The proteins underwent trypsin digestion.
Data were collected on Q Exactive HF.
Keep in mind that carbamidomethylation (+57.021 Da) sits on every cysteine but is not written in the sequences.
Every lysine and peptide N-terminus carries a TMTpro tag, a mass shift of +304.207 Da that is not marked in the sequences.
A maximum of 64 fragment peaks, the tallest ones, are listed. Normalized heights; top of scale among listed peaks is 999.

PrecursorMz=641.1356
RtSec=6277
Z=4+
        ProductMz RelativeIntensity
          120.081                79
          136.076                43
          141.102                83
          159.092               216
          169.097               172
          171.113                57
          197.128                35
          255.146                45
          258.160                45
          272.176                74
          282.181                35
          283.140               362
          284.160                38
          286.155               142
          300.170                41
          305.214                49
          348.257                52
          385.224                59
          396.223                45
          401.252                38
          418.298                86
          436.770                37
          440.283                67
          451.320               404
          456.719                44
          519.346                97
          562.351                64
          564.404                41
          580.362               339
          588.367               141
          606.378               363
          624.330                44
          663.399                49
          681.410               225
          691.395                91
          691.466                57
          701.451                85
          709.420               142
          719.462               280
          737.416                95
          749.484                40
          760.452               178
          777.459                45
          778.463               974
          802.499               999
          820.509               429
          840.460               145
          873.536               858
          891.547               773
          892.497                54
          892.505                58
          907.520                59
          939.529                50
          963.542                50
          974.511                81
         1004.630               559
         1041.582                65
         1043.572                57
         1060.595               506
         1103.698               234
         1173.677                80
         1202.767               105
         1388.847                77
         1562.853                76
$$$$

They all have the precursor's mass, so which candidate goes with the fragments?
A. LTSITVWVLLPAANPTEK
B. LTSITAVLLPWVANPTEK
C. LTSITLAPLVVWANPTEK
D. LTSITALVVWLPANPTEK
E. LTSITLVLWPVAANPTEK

Answer D: LTSITALVVWLPANPTEK.

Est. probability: 99%
Peak annotations:
141.102 → PA-CO internal
159.092 → imm. W
169.097 → PA internal
258.160 → VW-CO internal
272.176 → WL-CO internal
282.181 → LPA internal
283.140 → PAN internal
286.155 → VW internal
300.170 → WL internal
305.214 → tag ion
385.224 → VVW internal
396.223 → LPAN internal
418.298 → b1
451.320 → y1
519.346 → b2
562.351 → y2-H2O
580.362 → y2
588.367 → b3-H2O
606.378 → b3
663.399 → y3-H2O
681.410 → y3
691.466 → a4
701.451 → b4-H2O
719.462 → b4
760.452 → y4-H2O
778.463 → y4
802.499 → b5-H2O
820.509 → b5
873.536 → b6-H2O
891.547 → b6
892.505 → y5
963.542 → y6
1004.630 → b7
1043.572 → y7-NH3
1060.595 → y7
1103.698 → b8
1173.677 → y8
1202.767 → b9
1388.847 → b10